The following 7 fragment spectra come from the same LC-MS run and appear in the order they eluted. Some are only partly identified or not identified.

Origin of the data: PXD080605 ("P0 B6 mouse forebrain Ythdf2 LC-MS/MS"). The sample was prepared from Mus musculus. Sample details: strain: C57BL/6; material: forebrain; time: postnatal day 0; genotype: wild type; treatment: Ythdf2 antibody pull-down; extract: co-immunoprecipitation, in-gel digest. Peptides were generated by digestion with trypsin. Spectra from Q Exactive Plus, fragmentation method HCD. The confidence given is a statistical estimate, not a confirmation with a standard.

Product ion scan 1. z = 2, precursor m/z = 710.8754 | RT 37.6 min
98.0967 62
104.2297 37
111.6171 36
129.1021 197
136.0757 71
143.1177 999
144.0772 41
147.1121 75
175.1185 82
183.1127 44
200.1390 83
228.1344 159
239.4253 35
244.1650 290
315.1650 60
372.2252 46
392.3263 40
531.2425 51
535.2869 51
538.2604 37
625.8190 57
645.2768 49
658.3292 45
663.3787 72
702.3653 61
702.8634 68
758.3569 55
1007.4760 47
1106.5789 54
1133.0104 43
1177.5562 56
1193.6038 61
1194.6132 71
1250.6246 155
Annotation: y1 +K = 147.1121, y2 +P = 244.1650, y3 +Q = 372.2252, y4 +Y = 535.2869, y5 +K = 663.3787, y9 = 1106.5789, y10 +S = 1193.6038, y11 +G = 1250.6246, y11++ = 625.8190, b2 +[Carbamidomethyl]-IG = 228.1344, b3 +S = 315.1650, b5 +TD = 531.2425, b6 +N = 645.2768, b7 +I = 758.3569, y1-H2O = 129.1021, a1 = 143.1177, a2 = 200.1390, precursor-NH3++ = 702.3653, Y immonium = 136.0757, precursor-NH3++ iso1 = 702.8634, y10 iso1 = 1194.6132
First choice: [Carbamidomethyl]-IGSTDNIKYQPK (good, 90%)
Precursor error: +0.3 ppm

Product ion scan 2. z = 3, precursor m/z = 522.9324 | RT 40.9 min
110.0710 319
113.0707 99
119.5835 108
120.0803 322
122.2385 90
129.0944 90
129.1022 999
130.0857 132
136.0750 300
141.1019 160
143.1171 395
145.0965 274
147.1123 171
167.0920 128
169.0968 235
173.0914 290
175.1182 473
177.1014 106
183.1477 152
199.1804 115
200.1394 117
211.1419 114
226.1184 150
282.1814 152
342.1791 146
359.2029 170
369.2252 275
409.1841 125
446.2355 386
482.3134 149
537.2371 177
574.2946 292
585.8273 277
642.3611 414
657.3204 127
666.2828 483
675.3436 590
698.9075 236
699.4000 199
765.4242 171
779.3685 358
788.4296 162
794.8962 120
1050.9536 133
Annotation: y1 +R = 175.1182, y3 +PS = 359.2029, y4 +S = 446.2355, y5 +Q = 574.2946, y6 +T = 675.3436, y7 +I = 788.4296, b3 +[Carbamidomethyl]-VDH = 409.1841, b5 +GA = 537.2371, b6 +E = 666.2828, b7 +I = 779.3685, y3-NH3 = 342.1791, a1 = 129.1022, H immonium = 110.0710
First choice: [Carbamidomethyl]-VDHGAEIITQSPSR (tentative, 50%); or VDH[Carbamidomethyl]GAEIITQSPSR (speculative, 15%); or VD[Carbamidomethyl]HGAEIITQSPSR (speculative, 5%); or another sequence or form (speculative, 30%)
These differ only in where the modification sits.

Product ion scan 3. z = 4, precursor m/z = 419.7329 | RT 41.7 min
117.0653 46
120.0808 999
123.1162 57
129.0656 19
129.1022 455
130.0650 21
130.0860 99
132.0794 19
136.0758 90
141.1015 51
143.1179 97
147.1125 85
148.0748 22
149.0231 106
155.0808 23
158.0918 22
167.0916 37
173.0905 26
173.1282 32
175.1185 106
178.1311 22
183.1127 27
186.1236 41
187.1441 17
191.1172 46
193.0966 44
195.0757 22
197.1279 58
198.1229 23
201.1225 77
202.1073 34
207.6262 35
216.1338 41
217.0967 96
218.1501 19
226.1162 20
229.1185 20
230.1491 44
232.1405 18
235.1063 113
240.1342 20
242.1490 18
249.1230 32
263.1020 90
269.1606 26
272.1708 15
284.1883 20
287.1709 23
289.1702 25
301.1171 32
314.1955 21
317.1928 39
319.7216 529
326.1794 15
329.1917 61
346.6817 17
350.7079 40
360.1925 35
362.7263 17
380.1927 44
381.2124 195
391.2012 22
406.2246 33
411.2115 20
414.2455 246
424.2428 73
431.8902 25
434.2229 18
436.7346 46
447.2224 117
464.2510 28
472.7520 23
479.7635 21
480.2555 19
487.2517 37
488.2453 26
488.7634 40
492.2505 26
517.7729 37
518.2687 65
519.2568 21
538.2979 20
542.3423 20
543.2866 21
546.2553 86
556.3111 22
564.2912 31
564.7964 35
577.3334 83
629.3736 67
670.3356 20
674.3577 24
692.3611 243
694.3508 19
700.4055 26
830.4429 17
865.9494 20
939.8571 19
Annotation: y1 +R = 175.1185, y3 +AA = 317.1928, y4 +P = 414.2455, y4++ = 207.6262, y5 +K = 542.3423, y6 +S = 629.3736, y8++ +FA = 424.2428, y9+++ +E = 326.1794, y10++ +V = 538.2979, b5 = 488.2453, b7 +IV = 700.4055, b7++ = 350.7079, b9++ +EF = 488.7634, y1-NH3 = 158.0918, y8-NH3 = 830.4429, y9-H2O++ = 479.7635, y9-NH3++ = 480.2555, b8-H2O++ = 406.2246, a1 = 117.0653, internal PAA = 240.1342, internal TGK-H2O = 269.1606, internal TGK = 287.1709, internal VEFA = 447.2224, F immonium = 120.0808
First choice: [Carbamidomethyl]-STGKGIVEFASKPAAR (fair, 70%); or another sequence or form (speculative, 30%)

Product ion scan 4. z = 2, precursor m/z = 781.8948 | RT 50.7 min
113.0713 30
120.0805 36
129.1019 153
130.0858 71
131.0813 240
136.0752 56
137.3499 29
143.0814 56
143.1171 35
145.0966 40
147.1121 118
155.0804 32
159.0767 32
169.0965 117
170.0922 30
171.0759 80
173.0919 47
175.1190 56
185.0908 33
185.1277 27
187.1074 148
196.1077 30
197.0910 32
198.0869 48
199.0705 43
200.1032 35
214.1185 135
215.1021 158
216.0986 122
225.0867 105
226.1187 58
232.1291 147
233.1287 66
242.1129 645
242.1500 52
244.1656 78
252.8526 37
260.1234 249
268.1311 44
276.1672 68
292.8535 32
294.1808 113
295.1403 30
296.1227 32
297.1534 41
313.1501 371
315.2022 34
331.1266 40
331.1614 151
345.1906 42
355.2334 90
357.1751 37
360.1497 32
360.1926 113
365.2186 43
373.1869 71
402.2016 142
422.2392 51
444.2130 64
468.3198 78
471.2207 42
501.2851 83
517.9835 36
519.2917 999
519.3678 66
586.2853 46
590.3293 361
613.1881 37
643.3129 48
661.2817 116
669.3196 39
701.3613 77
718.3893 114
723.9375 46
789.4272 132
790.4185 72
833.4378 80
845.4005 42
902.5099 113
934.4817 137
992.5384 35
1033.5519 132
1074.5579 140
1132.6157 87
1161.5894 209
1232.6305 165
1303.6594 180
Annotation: y1 +K = 147.1121, y2 +F = 294.1808, y3 +A = 365.2186, y4 +G = 422.2392, y5 +P = 519.2917, y6 +A = 590.3293, y7 +Q = 718.3893, y8 +A = 789.4272, y9 +L = 902.5099, y11 +GD = 1074.5579, y12 +S = 1161.5894, y13 +A = 1232.6305, y14 +A = 1303.6594, b1 +[Carbamidomethyl]-T = 159.0767, b2 +T = 260.1234, b3 +A = 331.1614, b4 +A = 402.2016, b7 +SGD = 661.2817, b9 +LA = 845.4005, y1-H2O = 129.1019, y1-NH3 = 130.0858, y7-NH3 = 701.3613, b2-H2O = 242.1129, b3-H2O = 313.1501, b5-H2O = 471.2207, a1 = 131.0813, a2 = 232.1291, internal AA = 143.0814, internal TA-CO = 145.0966, internal PG = 155.0804, internal AP = 169.0965, internal TA = 173.0919, internal LA = 185.1277, internal ASG-H2O = 198.0869, internal AQ = 200.1032, internal ASG = 216.0986, internal APG = 226.1187, internal QAP = 297.1534, internal ASGD = 331.1266, internal GDLA = 357.1751, internal PGAF = 373.1869, F immonium = 120.0805
First choice: [Carbamidomethyl]-TTAASGDLAQAPGAFK (good, 90%)
Precursor error: +0.9 ppm

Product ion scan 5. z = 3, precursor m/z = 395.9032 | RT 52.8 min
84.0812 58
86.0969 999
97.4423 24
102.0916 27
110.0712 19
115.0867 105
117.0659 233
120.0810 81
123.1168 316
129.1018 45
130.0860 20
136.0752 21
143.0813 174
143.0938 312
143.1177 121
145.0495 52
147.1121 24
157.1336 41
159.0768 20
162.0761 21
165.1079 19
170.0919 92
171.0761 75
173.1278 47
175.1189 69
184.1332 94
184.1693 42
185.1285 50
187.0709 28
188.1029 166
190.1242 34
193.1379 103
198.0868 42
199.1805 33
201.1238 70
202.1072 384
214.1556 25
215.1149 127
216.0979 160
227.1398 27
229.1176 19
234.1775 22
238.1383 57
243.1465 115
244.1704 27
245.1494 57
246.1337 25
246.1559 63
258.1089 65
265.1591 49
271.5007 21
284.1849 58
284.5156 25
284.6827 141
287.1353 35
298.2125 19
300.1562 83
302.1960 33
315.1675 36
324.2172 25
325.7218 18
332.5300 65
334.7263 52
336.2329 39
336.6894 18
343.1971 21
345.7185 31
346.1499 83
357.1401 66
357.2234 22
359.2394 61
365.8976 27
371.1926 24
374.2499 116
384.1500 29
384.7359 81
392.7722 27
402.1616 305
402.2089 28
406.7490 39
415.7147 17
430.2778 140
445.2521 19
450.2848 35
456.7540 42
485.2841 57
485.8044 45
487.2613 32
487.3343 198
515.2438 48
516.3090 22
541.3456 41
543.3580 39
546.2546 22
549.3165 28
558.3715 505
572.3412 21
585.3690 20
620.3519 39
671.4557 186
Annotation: y1 +K = 147.1121, y3 +AR = 374.2499, y4 +L = 487.3343, y4++ = 244.1704, y5 +A = 558.3715, y6 +I = 671.4557, y6++ = 336.2329, y7++ +I = 392.7722, y8++ +D = 450.2848, y9++ +A = 485.8044, b2 +[Carbamidomethyl]-SA = 216.0979, b3 +A = 287.1353, b4 +D = 402.1616, b5 +I = 515.2438, y1-H2O = 129.1018, y1-NH3 = 130.0860, y3-NH3 = 357.2234, y5-NH3 = 541.3456, b2-H2O = 198.0868, b4-H2O = 384.1500, a1 = 117.0659, a2 = 188.1029, internal AA-CO = 115.0867, internal AA = 143.0813, internal IA-CO = 157.1336, internal AD-CO = 159.0768, internal IA = 185.1285, internal AD = 187.0709, internal DI-CO = 201.1238, internal DI = 229.1176, internal AAD = 258.1089, internal IIA = 298.2125, internal ADI = 300.1562, internal AADI = 371.1926, K-NH3 immonium = 84.0812, L/I immonium = 86.0969
First choice: [Carbamidomethyl]-SAADIIALARK (fair, 70%); or another sequence or form (speculative, 30%)

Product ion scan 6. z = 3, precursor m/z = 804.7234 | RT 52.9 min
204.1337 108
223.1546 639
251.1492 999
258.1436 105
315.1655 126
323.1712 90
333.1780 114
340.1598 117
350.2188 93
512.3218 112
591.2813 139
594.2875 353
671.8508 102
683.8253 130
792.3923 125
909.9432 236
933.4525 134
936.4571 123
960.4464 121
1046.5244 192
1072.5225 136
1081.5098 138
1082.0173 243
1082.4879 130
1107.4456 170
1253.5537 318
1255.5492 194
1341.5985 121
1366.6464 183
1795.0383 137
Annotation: y2 +E[Carbamidomethyl]K = 333.1780, y9 = 1253.5537, y10 +I = 1366.6464, y10++ = 683.8253, y14++ = 909.9432, y17++ +VDE = 1081.5098, b2 +HL = 251.1492, b3 +V = 350.2188, b5 +DE = 594.2875, b8 +PQN = 933.4525, b9 +L = 1046.5244, y2-H2O = 315.1655, y4-NH3 = 591.2813, y8-H2O = 1107.4456, a2 = 223.1546, internal PQN = 340.1598, y17++ iso1 = 1082.0173
First choice: HLVDEPQNLIKQNC[Carbamidomethyl]DQFE[Carbamidomethyl]K (speculative, 25%); or HLVDEPQNLIKQNC[Carbamidomethyl]DQFEK[Carbamidomethyl] (speculative, 15%); or another sequence or form (tentative, 60%)
These differ only in where the modification sits.

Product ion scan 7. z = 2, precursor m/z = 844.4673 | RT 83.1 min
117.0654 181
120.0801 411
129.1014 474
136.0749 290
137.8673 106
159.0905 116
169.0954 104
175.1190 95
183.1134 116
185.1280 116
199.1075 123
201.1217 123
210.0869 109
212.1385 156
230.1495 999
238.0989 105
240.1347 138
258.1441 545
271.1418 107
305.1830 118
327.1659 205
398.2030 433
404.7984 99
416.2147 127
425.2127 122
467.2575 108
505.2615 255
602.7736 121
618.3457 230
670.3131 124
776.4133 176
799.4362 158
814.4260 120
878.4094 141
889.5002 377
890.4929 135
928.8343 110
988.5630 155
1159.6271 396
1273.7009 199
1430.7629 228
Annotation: y3 +GTK = 305.1830, y5 +AE = 505.2615, y6 +L = 618.3457, y8 +SA = 776.4133, y9 +I = 889.5002, y10 +V = 988.5630, y12 +GN = 1159.6271, y15 +SAL = 1430.7629, b2 +[Carbamidomethyl]-SL = 258.1441, b4 +SA = 416.2147, b8 = 799.4362, y1-H2O = 129.1014, b2-H2O = 240.1347, b3-H2O = 327.1659, b4-H2O = 398.2030, a1 = 117.0654, a2 = 230.1495, internal LS-H2O = 183.1134, internal AL = 185.1280, internal LS = 201.1217, internal GNV = 271.1418
First choice: [Carbamidomethyl]-SLSALGNVISALAEGTK (fair, 70%); or another sequence or form (speculative, 30%)